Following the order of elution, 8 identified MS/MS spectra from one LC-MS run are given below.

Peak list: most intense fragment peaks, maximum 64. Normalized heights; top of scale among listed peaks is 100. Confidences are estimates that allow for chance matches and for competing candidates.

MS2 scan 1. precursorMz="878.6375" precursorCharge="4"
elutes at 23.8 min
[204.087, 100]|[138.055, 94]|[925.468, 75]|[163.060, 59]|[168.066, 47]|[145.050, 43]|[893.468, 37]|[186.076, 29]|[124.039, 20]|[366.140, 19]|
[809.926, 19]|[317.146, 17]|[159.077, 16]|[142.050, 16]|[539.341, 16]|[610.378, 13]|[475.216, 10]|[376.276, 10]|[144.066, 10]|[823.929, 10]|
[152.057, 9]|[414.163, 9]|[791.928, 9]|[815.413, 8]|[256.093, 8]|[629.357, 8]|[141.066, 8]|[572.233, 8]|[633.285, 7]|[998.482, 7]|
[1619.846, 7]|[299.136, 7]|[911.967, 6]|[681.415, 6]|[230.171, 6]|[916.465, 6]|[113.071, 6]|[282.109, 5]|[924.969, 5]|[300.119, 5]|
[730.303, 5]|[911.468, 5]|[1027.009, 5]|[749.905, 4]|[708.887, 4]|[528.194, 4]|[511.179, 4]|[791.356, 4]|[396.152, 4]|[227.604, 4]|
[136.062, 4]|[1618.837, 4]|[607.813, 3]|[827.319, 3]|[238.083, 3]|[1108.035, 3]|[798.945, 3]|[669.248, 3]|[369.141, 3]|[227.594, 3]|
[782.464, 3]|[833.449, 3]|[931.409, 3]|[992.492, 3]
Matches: {"[+229.1629]-AM[+15.9949]SSNETAAYK[+229.1629] carrying about 1865 Da of N-glycan of unsettled composition": 0.90}
Peak labels:
- 138.06: oxonium HexNAc fragment
- 144.07: oxonium HexNAc fragment
- 168.07: oxonium HexNAc-2H2O
- 186.08: oxonium HexNAc-H2O
- 204.09: oxonium HexNAc
- 230.17: whole tag
- 366.14: oxonium HexHexNAc
- 376.28: y1
- 528.19: oxonium Hex2HexNAc
- 539.34: y2
- 610.38: y3
- 681.42: y4
- 782.46: y5
- 823.93: Y0++
- 925.47: Y1++
- 1027.01: Y2++
- 1108.04: Y3++

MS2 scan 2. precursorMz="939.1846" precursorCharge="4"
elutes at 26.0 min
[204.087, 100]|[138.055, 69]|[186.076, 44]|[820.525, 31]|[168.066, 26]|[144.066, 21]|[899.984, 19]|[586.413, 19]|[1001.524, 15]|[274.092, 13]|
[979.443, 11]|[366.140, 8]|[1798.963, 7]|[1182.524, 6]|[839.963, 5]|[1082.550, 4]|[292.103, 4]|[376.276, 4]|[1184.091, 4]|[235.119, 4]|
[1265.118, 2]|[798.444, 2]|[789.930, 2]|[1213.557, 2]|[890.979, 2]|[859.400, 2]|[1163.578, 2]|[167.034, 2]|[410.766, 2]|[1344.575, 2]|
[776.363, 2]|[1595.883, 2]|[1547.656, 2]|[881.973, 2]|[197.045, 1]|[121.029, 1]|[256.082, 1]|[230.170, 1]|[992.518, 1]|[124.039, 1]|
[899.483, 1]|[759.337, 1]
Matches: {"[+229.1629]-ENSTDPHPIK[+229.1629] carrying about 2158 Da of N-glycan of unsettled composition": 0.90}
Peak labels:
- 138.06: oxonium HexNAc fragment
- 144.07: oxonium HexNAc fragment
- 168.07: oxonium HexNAc-2H2O
- 186.08: oxonium HexNAc-H2O
- 204.09: oxonium HexNAc
- 230.17: whole tag
- 235.12: internal-PH
- 274.09: oxonium NeuAc-H2O
- 292.10: oxonium NeuAc
- 366.14: oxonium HexHexNAc
- 376.28: y1
- 410.77: y5++
- 586.41: y3
- 759.34: b5-NH3
- 776.36: b5
- 798.44: Y0++
- 820.53: y5
- 899.98: Y1++
- 1001.52: Y2++
- 1082.55: Y3++
- 1163.58: Y4++
- 1595.88: Y0
- 1798.96: Y1

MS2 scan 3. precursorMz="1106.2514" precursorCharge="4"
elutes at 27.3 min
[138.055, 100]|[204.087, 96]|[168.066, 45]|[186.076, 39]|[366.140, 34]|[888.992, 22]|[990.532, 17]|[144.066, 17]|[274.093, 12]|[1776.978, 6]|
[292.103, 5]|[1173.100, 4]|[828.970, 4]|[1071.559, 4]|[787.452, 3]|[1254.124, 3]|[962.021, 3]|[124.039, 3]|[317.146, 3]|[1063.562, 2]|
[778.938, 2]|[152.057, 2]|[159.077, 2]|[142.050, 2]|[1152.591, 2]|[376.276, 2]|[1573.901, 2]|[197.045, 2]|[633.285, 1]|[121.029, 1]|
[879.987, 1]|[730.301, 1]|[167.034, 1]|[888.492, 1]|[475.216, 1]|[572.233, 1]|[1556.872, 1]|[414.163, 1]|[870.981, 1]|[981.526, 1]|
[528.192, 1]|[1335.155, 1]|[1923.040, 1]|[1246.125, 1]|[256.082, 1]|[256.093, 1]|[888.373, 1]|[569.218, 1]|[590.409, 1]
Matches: {"[+229.1629]-STEVSNHTLK[+229.1629] plus an N-glycan near 2848 Da; its composition is open": 0.90}
Peak labels:
- 138.06: oxonium HexNAc fragment
- 144.07: oxonium HexNAc fragment
- 168.07: oxonium HexNAc-2H2O
- 186.08: oxonium HexNAc-H2O
- 204.09: oxonium HexNAc
- 366.14: oxonium HexHexNAc
- 376.28: y1
- 528.19: oxonium Hex2HexNAc
- 590.41: y3
- 787.45: Y0++
- 888.99: Y1++
- 962.02: Y1+Fuc++
- 990.53: Y2++
- 1063.56: Y2+Fuc++
- 1071.56: Y3++
- 1152.59: Y4++
- 1573.90: Y0
- 1776.98: Y1
- 1923.04: Y1+Fuc

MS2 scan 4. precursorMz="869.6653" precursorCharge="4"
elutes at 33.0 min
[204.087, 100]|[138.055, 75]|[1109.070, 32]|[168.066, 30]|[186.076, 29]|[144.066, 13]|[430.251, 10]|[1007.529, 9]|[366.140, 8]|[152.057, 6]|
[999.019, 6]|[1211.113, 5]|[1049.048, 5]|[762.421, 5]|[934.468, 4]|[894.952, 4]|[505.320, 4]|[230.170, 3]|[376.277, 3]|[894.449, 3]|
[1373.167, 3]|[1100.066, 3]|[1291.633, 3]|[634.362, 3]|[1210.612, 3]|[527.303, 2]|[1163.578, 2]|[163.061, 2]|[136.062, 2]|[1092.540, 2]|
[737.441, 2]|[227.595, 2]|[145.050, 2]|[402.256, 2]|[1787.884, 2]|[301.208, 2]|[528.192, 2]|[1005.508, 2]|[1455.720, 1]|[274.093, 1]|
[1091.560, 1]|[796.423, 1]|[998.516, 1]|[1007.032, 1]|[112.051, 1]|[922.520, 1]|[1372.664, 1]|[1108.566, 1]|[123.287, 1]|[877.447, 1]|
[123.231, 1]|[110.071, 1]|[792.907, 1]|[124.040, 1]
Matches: {"[+229.1629]-AEPPLNASAGDQEEK[+229.1629] with an N-glycan of about 1461 Da, composition not settled, taking the precursor as the M+1 isotope peak": 0.90}
Peak labels:
- 138.06: oxonium HexNAc fragment
- 144.07: oxonium HexNAc fragment
- 168.07: oxonium HexNAc-2H2O
- 186.08: oxonium HexNAc-H2O
- 204.09: oxonium HexNAc
- 230.17: whole tag
- 301.21: b1
- 366.14: oxonium HexHexNAc
- 376.28: y1
- 402.26: a2
- 430.25: b2
- 505.32: y2
- 527.30: b3
- 528.19: oxonium Hex2HexNAc
- 634.36: y3
- 737.44: b5
- 762.42: y4
- 792.91: y13++
- 877.45: y5
- 922.52: b7
- 934.47: y6
- 1005.51: y7
- 1007.53: Y0++
- 1092.54: y8
- 1109.07: Y1++
- 1163.58: y9
- 1210.61: Y2++
- 1211.11: Y2++ 13C
- 1291.63: Y3++

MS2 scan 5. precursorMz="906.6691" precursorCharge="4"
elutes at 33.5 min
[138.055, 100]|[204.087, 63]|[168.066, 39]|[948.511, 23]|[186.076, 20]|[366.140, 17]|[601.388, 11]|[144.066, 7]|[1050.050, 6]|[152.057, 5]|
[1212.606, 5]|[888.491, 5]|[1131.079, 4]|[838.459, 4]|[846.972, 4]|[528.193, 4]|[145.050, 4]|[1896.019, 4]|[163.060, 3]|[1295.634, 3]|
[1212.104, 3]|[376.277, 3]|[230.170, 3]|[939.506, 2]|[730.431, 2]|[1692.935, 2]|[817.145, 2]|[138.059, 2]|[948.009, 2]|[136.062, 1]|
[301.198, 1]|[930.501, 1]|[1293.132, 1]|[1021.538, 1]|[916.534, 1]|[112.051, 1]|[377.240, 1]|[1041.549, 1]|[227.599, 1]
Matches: {"[+229.1629]-FANNTSVEPQK[+229.1629], glycosylated (about 1931 Da of glycan, composition uncertain)": 0.90}
Peak labels:
- 138.06: oxonium HexNAc fragment
- 144.07: oxonium HexNAc fragment
- 168.07: oxonium HexNAc-2H2O
- 186.08: oxonium HexNAc-H2O
- 204.09: oxonium HexNAc
- 230.17: whole tag
- 301.20: y3++
- 366.14: oxonium HexHexNAc
- 376.28: y1
- 377.24: b1
- 528.19: oxonium Hex2HexNAc
- 601.39: y3
- 730.43: y4
- 846.97: Y0++
- 916.53: y6
- 948.51: Y1++
- 1021.54: Y1+Fuc++
- 1050.05: Y2++
- 1131.08: Y3++
- 1212.10: Y4++
- 1212.61: Y4++ 13C
- 1293.13: Y5++
- 1692.94: Y0
- 1896.02: Y1

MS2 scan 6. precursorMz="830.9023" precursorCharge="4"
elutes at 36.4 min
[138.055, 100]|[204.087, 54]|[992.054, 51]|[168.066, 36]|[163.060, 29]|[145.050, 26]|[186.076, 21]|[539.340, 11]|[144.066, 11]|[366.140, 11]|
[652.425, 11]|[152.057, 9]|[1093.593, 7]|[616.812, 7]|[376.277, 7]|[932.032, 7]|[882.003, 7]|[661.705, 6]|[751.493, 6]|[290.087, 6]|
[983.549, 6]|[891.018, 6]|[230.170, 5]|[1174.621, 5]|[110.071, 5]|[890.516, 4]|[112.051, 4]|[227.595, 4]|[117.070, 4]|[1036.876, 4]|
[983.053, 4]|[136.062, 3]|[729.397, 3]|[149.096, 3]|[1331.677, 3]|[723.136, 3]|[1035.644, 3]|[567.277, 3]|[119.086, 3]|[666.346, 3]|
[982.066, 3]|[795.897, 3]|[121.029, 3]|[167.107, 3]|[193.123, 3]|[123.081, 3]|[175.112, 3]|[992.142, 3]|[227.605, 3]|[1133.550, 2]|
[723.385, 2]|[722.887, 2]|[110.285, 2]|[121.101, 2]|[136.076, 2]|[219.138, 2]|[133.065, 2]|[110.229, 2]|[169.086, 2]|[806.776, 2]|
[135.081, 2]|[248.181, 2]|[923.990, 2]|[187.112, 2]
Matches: {"[+229.1629]-YNHTGQVVIYK[+229.1629], glycosylated (about 1541 Da of glycan, composition uncertain)": 0.90}
Peak labels:
- 110.07: imm(H)
- 136.08: imm(Y)
- 138.06: oxonium HexNAc fragment
- 144.07: oxonium HexNAc fragment
- 168.07: oxonium HexNAc-2H2O
- 186.08: oxonium HexNAc-H2O
- 204.09: oxonium HexNAc
- 230.17: whole tag
- 366.14: oxonium HexHexNAc
- 376.28: y1
- 539.34: y2
- 652.43: y3
- 661.71: Y1+++
- 729.40: Y2+++
- 751.49: y4
- 890.52: Y0++
- 891.02: Y0++ 13C
- 992.05: Y1++
- 1035.64: y7
- 1093.59: Y2++
- 1174.62: Y3++

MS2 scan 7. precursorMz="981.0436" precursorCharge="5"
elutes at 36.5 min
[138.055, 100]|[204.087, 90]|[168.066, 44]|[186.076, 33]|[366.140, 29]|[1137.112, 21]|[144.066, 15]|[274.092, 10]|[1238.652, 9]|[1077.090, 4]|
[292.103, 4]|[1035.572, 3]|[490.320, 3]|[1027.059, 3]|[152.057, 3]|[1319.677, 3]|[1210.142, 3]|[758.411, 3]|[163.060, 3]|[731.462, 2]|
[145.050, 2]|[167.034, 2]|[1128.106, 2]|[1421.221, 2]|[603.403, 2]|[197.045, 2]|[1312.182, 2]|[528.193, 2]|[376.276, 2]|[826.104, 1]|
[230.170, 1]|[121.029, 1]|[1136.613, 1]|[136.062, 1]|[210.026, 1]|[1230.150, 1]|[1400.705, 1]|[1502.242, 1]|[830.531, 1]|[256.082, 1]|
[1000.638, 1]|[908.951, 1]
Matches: {"[+229.1629]-EASN[+2831.0259]HSSGAGLVQINK[+229.1629]": 0.90}
Elemental formula: C191[13C]8H328N32[15N]2O106
Source protein: Cation-dependent mannose-6-phosphate receptor (M6pr, P24668)
Position in protein: 81-96
Protein's organism: Mus musculus
Peak labels:
- 138.06: oxonium HexNAc fragment
- 144.07: oxonium HexNAc fragment
- 168.07: oxonium HexNAc-2H2O
- 186.08: oxonium HexNAc-H2O
- 204.09: oxonium HexNAc
- 230.17: whole tag
- 274.09: oxonium NeuAc-H2O
- 292.10: oxonium NeuAc
- 366.14: oxonium HexHexNAc
- 376.28: y1
- 490.32: y2
- 528.19: oxonium Hex2HexNAc
- 603.40: y3
- 731.46: y4
- 758.41: Y1+++
- 826.10: Y2+++
- 830.53: y5
- 1000.64: y7
- 1035.57: Y0++
- 1137.11: Y1++
- 1210.14: Y1+Fuc++
- 1238.65: Y2++
- 1319.68: Y3++
- 1400.71: Y4++

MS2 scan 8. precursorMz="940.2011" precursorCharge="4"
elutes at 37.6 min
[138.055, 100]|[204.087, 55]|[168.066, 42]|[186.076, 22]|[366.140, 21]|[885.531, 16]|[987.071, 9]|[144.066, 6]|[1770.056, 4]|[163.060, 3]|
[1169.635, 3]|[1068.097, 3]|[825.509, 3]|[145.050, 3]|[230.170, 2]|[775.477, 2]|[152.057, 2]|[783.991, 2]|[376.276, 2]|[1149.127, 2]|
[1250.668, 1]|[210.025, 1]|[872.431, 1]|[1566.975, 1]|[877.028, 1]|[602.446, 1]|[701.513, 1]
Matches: {"[+229.1629]-AN[+2190.7932]HSGAVVLLK[+229.1629]": 0.90}
Elemental formula: C149[13C]8H263N23[15N]2O78
Source protein: Integrin alpha-6 (Itga6, Q61739)
Position in protein: 283-293
Protein's organism: Mus musculus
Peak labels:
- 138.06: oxonium HexNAc fragment
- 144.07: oxonium HexNAc fragment
- 168.07: oxonium HexNAc-2H2O
- 186.08: oxonium HexNAc-H2O
- 204.09: oxonium HexNAc
- 230.17: whole tag
- 366.14: oxonium HexHexNAc
- 376.28: y1
- 602.45: y3
- 701.51: y4
- 783.99: Y0++
- 885.53: Y1++
- 987.07: Y2++
- 1068.10: Y3++
- 1149.13: Y4++
- 1566.98: Y0
- 1770.06: Y1

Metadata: Sample organism: Mus musculus. Enzymatic digestion was performed using trypsin. Mass spectrometer: Orbitrap Exploris 240. Fragmentation method: HCD.